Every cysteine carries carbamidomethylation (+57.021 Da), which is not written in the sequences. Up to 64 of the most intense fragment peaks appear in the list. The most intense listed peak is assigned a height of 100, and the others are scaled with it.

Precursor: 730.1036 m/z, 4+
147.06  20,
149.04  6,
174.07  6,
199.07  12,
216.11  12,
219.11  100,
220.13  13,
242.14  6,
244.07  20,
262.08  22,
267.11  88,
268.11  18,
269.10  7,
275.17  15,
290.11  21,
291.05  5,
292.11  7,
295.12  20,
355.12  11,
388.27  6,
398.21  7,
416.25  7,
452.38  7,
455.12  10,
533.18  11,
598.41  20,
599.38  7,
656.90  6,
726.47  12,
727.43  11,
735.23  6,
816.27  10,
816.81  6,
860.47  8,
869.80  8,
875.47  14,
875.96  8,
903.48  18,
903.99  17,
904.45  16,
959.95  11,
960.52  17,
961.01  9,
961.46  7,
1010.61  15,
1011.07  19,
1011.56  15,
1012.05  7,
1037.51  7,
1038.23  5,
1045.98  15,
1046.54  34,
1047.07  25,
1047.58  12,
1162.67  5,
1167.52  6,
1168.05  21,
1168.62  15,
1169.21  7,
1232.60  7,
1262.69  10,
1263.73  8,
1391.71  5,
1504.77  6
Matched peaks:
- y(1) +K, 147.06
- y(2) +K, 275.17
- y(3) +L, 388.27
- y(5) +PL, 598.41
- y(6) +K, 726.47
- y(10), 1262.69
- y(11) +Q[Deamidated], 1391.71
- y(12) +L, 1504.77
- y(13)²⁺ +K, 816.81
- y(14)²⁺ +S, 860.47
- y(15)²⁺ +S, 903.99
- y(16)²⁺ +I, 960.52
- y(17)²⁺ +T, 1011.07
- y(18)²⁺ +A, 1046.54
- y(20)²⁺ +NQ, 1168.05
- y(21)²⁺ +E, 1232.60
- y(22)³⁺ +C, 875.47
- b(2) +YM, 295.12
- b(3) +C, 455.12
- y(18)-H2O²⁺, 1037.51
- b(3)-H2O²⁺, 219.11
- a(2), 267.11
- y(5) M+1, 599.38
- y(10) M+1, 1263.73
Peptide: YMCENQATISSKLQ[Deamidated]TCCDKPLLKK
Confidence: medium, 75%

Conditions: The material is from Mus musculus. Protein cleavage by trypsin. Low-resolution MS/MS; allow 0.5 m/z on fragment masses.